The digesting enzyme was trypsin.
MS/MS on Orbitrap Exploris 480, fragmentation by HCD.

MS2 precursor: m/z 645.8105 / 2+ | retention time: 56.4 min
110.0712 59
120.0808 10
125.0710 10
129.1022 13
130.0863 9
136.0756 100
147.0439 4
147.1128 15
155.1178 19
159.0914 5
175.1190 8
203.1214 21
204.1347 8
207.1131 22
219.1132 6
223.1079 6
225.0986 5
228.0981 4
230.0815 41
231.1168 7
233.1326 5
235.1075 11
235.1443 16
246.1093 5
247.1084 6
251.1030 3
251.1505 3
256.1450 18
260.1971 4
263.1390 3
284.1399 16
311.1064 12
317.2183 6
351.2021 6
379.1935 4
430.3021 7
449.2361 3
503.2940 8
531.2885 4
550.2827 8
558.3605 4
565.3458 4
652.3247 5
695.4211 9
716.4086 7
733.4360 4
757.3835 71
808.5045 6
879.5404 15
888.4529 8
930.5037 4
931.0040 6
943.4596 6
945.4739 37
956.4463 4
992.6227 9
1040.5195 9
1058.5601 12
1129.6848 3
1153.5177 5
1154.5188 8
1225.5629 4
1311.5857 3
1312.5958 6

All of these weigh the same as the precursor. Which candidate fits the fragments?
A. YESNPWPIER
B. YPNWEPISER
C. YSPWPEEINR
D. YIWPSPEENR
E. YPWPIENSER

Answer: C
Totals of matched b and y ions: 1 for A, 1 for B, 7 for C, 1 for D and 1 for E.

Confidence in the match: near certain
Peak labels: immonium Y (136.0756); immonium W (159.0914); y1 (175.1190); a2 (223.1079); b2 (251.1030); y6++ (379.1935); y4 (531.2885); y6 (757.3835); y7 (943.4596); y8 (1040.5195)